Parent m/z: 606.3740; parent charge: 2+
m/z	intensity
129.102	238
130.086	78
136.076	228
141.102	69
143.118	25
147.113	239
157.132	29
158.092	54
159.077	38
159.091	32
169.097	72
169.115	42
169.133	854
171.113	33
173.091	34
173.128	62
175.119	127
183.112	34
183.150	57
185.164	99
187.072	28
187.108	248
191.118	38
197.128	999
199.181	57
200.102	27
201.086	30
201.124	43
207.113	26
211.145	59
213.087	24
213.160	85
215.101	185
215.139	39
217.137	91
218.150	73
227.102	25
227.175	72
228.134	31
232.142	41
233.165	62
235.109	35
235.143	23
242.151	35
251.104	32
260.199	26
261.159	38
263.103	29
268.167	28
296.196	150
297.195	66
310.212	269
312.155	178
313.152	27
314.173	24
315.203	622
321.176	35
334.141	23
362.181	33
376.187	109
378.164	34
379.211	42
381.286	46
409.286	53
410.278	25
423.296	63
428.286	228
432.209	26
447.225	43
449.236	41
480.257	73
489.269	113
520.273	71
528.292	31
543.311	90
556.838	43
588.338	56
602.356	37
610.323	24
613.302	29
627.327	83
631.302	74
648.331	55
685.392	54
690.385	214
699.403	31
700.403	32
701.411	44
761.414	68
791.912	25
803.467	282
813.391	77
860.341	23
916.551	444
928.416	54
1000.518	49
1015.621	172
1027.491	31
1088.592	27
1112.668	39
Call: VPVILFDLPAK (very strong, 99%)
Modified residues: none
Calculated mass: 1210.7325 Da
Mass error: +0.7 ppm
Explained intensity: 66%
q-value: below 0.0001
Organism: Cupriavidus metallidurans
Fragment matches: b(2) (197.128); a(2) (169.133); y(3) (315.203); y(8) (916.551); y(7) (803.467); internal PVI (310.212); y(1) (147.113); y(1)-H2O (129.102); y(4) (428.286); y(6) (690.385); y(9) (1015.621); b(3) (296.196); internal ILFD (489.269); internal LFD (376.187); internal VI-CO (185.164); y(5) (543.311); internal VI (213.160); y(1)-NH3 (130.086); y(2) (218.150); internal PA (169.097); internal IL (227.175); internal PA-CO (141.102); internal PVIL (423.296); internal LF-CO (233.165); internal LP (211.145); internal LP-CO (183.150); internal IL-CO (199.181); internal PVILFD (685.392); b(4) (409.286); a(4) (381.286); y(10)++ (556.838); y(2)-NH3 (201.124); y(10) (1112.668); internal LF (261.159); internal FD-CO (235.109); internal FD (263.103); y(4)-H2O (410.278)

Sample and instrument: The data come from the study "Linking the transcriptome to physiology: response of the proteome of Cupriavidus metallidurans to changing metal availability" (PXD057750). Origin (species): Cupriavidus metallidurans CH34. Sample conditions: medium: Tris-buffered mineral salt medium with sodium gluconate. Peptides were produced with trypsin as the protease. MS2 spectra: HCD, acquired on Orbitrap Exploris 480.